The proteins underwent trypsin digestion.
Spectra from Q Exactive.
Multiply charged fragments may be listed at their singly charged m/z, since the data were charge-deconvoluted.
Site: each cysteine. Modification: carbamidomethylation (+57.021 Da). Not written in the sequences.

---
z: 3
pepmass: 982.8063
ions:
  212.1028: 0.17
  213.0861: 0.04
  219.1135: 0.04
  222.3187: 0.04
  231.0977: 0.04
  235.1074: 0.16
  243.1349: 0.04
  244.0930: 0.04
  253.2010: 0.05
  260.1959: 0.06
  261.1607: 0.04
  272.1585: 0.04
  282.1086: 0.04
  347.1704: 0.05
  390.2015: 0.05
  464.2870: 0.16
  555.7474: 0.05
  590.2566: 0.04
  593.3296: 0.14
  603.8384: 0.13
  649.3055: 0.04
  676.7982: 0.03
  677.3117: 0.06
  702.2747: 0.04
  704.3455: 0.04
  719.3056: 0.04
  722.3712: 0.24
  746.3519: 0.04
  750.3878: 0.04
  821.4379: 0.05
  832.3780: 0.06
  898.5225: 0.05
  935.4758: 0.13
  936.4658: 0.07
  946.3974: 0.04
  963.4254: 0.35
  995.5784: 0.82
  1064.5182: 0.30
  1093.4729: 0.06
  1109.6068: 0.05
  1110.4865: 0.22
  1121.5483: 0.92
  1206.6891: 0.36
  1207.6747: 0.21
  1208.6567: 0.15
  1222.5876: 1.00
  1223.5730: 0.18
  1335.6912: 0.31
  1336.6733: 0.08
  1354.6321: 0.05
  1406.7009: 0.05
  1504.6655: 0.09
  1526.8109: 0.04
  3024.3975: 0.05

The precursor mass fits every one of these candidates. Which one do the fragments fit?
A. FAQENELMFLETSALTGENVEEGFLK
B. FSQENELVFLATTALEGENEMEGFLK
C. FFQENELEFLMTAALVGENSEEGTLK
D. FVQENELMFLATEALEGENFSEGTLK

A, which is FAQENELMFLETSALTGENVEEGFLK. b and y ion matches: 19 for A, 4 for B, 1 for C and 1 for D.

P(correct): 99%
Peak assignments: 213.09 = internal-ET-H2O, 219.11 = b2+, 231.10 = internal-ET, 243.13 = internal-EL, 244.09 = internal-EN, 260.20 = y2+, 261.16 = internal-FL, 272.16 = internal-SAL, 347.17 = b3+, 390.20 = internal-FLE, 464.29 = y4+, 590.26 = b5+, 593.33 = y5+, 702.27 = b6-NH3+, 719.31 = b6+, 722.37 = y6+, 821.44 = y7+, 832.38 = b7+, 935.48 = y8+, 946.40 = b8-NH3+, 963.43 = b8+, 1064.52 = y9+, 1093.47 = b9-NH3+, 1110.49 = b9+, 1121.55 = y10+, 1222.59 = y11+, 1223.57 = b10+, 1335.69 = y12+, 1406.70 = y13+